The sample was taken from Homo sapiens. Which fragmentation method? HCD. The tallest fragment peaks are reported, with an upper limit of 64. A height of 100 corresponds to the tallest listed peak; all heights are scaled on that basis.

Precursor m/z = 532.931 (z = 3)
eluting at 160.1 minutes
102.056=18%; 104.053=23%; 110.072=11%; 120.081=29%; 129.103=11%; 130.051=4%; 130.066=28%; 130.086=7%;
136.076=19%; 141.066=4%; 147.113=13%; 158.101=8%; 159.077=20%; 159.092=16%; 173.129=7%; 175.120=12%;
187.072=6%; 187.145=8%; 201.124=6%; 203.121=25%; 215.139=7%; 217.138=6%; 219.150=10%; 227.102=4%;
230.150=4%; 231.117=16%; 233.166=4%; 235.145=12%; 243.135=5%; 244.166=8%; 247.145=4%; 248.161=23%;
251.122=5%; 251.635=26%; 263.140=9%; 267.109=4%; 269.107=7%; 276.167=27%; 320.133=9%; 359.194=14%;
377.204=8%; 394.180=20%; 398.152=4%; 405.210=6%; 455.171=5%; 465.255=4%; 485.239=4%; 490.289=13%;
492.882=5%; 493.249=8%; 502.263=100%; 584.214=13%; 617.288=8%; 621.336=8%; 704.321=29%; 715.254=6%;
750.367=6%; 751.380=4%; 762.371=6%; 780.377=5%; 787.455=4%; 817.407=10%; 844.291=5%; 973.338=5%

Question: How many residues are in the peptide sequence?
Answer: It contains 13 residues.

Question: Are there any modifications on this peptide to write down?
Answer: None.

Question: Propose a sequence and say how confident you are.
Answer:
1. MVYVWTLSDPETR - confident

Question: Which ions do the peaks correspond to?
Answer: 102.06 = imm E, 104.05 = imm M, 136.08 = imm Y, 159.09 = imm W, 173.13 = int LS-CO, 175.12 = y1, 187.15 = int TL-CO, 201.12 = int LS, 203.12 = a2, 215.14 = int TL, 227.10 = int PE, 231.12 = b2, 235.15 = int VY-CO, 251.64 = y4++, 263.14 = int VY, 276.17 = y2, 394.18 = b3, 405.21 = y3, 465.26 = a4, 485.24 = y4-NH3, 493.25 = b4, 502.26 = y4, 617.29 = y5, 704.32 = y6, 762.37 = b6-H2O, 780.38 = b6, 817.41 = y7
Probably mixed in: DAMHEMEEMIETK, 3+, precursor 531.89. Ions: 147.11 = y1, 187.07 = b2, 248.16 = y2, 377.20 = y3, 455.17 = b4, 490.29 = y4, 584.21 = b5, 715.25 = b6, 750.37 = y6, 973.34 = b8